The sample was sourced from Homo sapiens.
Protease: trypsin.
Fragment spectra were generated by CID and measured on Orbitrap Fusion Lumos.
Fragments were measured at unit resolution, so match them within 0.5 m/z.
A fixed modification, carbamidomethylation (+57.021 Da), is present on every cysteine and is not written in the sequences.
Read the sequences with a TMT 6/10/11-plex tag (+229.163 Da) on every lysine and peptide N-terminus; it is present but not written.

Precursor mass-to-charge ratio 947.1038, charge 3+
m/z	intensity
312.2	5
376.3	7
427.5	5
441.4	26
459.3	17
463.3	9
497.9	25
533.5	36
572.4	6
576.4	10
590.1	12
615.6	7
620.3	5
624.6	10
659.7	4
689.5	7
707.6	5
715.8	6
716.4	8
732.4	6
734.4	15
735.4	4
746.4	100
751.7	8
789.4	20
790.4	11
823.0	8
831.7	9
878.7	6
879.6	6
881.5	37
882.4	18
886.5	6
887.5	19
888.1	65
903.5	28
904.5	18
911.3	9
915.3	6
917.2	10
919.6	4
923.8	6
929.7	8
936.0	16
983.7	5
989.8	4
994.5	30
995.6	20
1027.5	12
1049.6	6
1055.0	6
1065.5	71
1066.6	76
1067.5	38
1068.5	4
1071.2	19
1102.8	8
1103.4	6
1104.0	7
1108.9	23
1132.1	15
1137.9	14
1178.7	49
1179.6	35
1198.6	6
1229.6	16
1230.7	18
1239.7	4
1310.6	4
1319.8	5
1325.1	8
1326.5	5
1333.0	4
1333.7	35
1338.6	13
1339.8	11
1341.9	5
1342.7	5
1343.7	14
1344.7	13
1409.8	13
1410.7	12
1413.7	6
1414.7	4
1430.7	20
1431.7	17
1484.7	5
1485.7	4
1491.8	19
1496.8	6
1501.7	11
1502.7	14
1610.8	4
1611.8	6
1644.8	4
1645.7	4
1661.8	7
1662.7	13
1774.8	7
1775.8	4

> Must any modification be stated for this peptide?
No, none to report.

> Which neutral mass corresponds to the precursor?
2838.290 Da, obtained as 3 × (m/z − 1.00728).

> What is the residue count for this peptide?
21 residues long.

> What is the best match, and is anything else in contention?
TCENFLALCASNYYNGCIFHR
Estimated probability: 99%

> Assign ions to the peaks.
312.2 [y2]; 441.4 [b5++ or y3-H2O]; 459.3 [y3]; 463.3 [a2]; 497.9 [b6++]; 533.5 [b7++]; 572.4 [y4]; 590.1 [b8++]; 620.3 [b3]; 732.4 [y5]; 734.4 [b4]; 735.4 [b4 M+1]; 751.7 [y12++]; 789.4 [y6]; 790.4 [y6 M+1]; 831.7 [y13++]; 881.5 [b5]; 882.4 [b5 M+1]; 886.5 [y7-NH3]; 887.5 [b13++]; 888.1 [y14++]; 903.5 [y7]; 904.5 [y7 M+1]; 994.5 [b6]; 995.6 [b6 M+1]; 1049.6 [y8-NH3]; 1065.5 [b7]; 1066.6 [y8]; 1067.5 [y8 M+1]; 1178.7 [b8]; 1179.6 [b8 M+1]; 1229.6 [y9]; 1338.6 [b9]; 1339.8 [b9 M+1]; 1343.7 [y10]; 1344.7 [y10 M+1]; 1409.8 [b10]; 1410.7 [b10 M+1]; 1413.7 [y11-NH3]; 1414.7 [y11-NH3 M+1]; 1430.7 [y11]; 1431.7 [y11 M+1]; 1484.7 [y12-NH3]; 1485.7 [y12-NH3 M+1]; 1496.8 [b11]; 1501.7 [y12]; 1610.8 [b12]; 1644.8 [y13-NH3]; 1645.7 [y13-NH3 M+1]; 1661.8 [y13]; 1774.8 [y14]; 1775.8 [y14 M+1]